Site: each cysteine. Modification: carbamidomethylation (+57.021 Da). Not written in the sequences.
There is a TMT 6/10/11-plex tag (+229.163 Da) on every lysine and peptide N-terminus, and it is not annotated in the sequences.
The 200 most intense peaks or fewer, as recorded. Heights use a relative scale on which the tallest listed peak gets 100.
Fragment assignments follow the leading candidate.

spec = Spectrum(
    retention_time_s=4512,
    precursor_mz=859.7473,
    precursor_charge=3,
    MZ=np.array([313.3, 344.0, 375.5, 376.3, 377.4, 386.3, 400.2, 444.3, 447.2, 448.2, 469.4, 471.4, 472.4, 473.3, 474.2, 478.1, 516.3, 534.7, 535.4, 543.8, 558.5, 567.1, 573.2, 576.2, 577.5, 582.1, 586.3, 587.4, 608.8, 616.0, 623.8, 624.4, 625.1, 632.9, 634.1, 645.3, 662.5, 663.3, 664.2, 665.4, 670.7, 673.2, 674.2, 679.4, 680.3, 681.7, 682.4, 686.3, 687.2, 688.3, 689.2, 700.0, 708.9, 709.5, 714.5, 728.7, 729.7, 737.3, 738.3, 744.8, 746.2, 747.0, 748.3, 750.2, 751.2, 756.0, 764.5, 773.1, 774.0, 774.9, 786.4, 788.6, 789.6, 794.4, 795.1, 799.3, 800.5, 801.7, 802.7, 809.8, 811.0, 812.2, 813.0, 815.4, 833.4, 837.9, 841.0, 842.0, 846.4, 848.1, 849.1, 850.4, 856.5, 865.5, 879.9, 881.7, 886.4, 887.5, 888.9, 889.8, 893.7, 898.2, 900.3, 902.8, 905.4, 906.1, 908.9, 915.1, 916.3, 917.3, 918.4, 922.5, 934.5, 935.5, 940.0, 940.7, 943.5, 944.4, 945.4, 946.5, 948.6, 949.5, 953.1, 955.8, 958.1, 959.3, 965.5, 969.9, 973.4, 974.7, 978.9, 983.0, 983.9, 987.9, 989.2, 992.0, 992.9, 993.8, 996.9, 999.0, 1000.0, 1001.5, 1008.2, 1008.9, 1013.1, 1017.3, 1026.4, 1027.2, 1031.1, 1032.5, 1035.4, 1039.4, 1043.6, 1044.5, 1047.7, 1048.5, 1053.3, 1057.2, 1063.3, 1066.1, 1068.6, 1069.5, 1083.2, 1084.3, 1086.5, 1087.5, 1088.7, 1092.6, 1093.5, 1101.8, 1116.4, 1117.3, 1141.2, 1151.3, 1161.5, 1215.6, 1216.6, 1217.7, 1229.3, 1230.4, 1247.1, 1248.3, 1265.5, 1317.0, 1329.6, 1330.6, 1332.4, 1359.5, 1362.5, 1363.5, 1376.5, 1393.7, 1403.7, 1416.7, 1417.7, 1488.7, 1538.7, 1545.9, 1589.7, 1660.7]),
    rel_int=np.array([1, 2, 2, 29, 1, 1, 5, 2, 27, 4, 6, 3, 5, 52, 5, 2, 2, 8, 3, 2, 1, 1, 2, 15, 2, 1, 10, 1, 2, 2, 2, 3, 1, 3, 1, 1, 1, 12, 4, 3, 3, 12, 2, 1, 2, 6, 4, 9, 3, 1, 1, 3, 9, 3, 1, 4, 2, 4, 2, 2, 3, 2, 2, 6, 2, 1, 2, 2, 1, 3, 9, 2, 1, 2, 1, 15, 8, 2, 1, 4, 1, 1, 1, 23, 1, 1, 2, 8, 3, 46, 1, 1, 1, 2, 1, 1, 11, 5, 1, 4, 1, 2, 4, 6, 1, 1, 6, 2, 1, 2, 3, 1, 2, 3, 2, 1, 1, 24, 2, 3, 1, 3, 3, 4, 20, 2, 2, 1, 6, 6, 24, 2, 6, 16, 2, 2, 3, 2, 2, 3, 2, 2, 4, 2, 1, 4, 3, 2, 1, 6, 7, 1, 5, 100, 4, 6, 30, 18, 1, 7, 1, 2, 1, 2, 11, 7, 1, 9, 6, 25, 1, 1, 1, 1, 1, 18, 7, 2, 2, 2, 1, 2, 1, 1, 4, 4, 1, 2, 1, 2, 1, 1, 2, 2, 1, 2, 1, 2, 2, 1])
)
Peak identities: y1 at 376.3, y2 at 447.2, y3 at 576.2, y4 at 663.3, y5 at 750.2, y10++ at 681.7, y11++ at 746.2, y13++ at 846.4, y14++ at 889.8, y15++ at 946.5, b3 at 516.3, b4 at 573.2, b5 at 686.3, b6 at 799.3, b7 at 886.4, b8 at 973.4, b9 at 1086.5, b10 at 1215.6, b11 at 1329.6, b12++ at 708.9, b16++ at 958.1, b19++ at 1101.8, y10-H3PO4++ at 632.9, b14-H2O++ at 848.1, b16-H3PO4++ at 908.9, b19-H2O++ at 1092.6, y10-NH3++ or y10-H2O++ at 673.2, y1 M+1 at 377.4, y2 M+1 at 448.2, y4 M+1 at 664.2, b5 M+1 at 687.2, y5 M+1 at 751.2, b6 M+1 at 800.5, b7 M+1 at 887.5, b9 M+1 at 1087.5, b10 M+1 at 1216.6, b11 M+1 at 1330.6
Rank 1: ASQGLLSSIENSES[+79.9663]DSSEAK
Posterior probability: 75%
Alternatives: ASQGLLSSIENS[+79.9663]ESDSSEAK [10%]; ASQGLLSSIENSESDS[+79.9663]SEAK [10%]
The doubt is over which residue is modified.
From protein: Telomere-associated protein RIF1 (RIF1, Q5UIP0) | Residues: 1541-1560

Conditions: Organism(s): Homo sapiens. Sample details: strain: HEK293T; material: cells; extract: phosphopeptide enrichment (Fe-NTA); fraction: 4. Peptides were produced with trypsin as the protease. Which instrument and fragmentation? Orbitrap Fusion Lumos and CID. Fragment masses are of low resolution, good to about 0.5 m/z.